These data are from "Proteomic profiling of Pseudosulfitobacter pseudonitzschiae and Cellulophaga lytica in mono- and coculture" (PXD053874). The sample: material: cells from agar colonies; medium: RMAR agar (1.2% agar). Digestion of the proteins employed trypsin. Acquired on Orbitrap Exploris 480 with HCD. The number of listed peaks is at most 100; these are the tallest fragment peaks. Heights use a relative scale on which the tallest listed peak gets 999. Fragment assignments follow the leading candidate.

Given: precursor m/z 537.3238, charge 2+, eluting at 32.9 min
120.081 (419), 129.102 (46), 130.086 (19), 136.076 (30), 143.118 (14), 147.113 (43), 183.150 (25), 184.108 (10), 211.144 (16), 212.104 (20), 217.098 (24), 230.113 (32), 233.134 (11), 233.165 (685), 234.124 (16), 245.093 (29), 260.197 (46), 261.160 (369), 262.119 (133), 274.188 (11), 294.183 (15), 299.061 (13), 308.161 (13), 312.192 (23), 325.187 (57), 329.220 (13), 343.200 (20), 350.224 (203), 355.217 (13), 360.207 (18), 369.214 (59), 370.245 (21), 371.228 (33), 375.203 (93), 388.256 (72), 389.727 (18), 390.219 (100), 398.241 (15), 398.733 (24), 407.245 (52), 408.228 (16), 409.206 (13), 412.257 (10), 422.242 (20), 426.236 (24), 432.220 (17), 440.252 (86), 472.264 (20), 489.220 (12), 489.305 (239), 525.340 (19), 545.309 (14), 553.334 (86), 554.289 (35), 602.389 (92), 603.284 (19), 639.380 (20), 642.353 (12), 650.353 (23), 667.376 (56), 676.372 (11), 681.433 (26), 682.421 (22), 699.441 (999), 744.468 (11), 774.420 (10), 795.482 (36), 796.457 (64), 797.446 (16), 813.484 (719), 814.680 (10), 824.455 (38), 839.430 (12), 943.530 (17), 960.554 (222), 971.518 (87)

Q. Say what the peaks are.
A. 147.113 y1, 260.197 y2, 388.256 y3, 489.305 y4, 602.389 y5, 699.441 y6, 350.224 y6++, 813.484 y7, 407.245 y7++, 960.554 y8, 261.160 b2, 375.203 b3, 129.102 y1-H2O, 130.086 y1-NH3, 370.245 y3-H2O, 371.228 y3-NH3, 681.433 y6-H2O, 796.457 y7-NH3, 398.241 y7-H2O++, 398.733 y7-NH3++, 943.530 y8-NH3, 233.165 a2, 183.150 int PI-CO, 184.108 int NP-CO, 211.144 int PI, 212.104 int NP, 230.113 int TQ, 234.124 int FN-CO, 262.119 int FN, 294.183 int PIT-H2O, 312.192 int PIT, 325.187 int NPI, 343.200 int ITQ, 426.236 int NPIT, 440.252 int PITQ, 553.334 int PITQL, 120.081 imm. F

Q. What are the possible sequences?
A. IFNPITQLK (very high)